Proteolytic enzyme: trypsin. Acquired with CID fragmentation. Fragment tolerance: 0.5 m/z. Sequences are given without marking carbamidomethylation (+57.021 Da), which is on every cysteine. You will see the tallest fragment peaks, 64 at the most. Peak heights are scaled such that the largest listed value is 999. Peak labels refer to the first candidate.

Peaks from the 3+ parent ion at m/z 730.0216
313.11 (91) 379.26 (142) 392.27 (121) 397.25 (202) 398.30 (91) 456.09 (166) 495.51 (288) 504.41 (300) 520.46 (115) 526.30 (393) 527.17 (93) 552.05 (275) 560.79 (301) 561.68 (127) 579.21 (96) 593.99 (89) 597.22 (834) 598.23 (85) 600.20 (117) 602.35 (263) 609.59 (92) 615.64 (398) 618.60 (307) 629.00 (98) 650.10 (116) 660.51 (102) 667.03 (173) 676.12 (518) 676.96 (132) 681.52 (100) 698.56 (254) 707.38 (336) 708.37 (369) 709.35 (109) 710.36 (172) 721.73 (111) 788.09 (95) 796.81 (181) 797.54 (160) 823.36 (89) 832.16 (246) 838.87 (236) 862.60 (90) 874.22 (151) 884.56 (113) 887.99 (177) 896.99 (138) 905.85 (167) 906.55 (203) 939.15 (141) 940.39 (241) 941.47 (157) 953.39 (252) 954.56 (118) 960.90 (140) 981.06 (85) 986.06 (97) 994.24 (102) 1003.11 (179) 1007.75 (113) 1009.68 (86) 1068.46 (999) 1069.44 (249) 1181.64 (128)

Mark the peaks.
397.25 -> y3 | 526.30 -> y4 | 597.22 -> y5 | 953.39 -> y8 | 1068.46 -> y9 | 1181.64 -> y10 | 874.22 -> y15++ | 313.11 -> b3 | 906.55 -> b8 | 504.41 -> b9++ | 560.79 -> b10++ | 618.60 -> b11++ | 676.12 -> b12++ | 796.81 -> b14++ | 832.16 -> b15++ | 960.90 -> b17++ | 379.26 -> y3-H2O | 707.38 -> y6-H2O | 708.37 -> y6-NH3 | 667.03 -> b12-H2O++ | 1009.68 -> b18-H2O++ | 527.17 -> y4 isotope | 598.23 -> y5 isotope | 709.35 -> y6-NH3 isotope | 954.56 -> y8 isotope | 1069.44 -> y9 isotope

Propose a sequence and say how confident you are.
  ALQEAHQQTLDDLQAEEDK(+6), very strong

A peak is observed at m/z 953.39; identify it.
m/z 953.39 = y8; the last 8 residues (DLQAEEDK), charge 1+.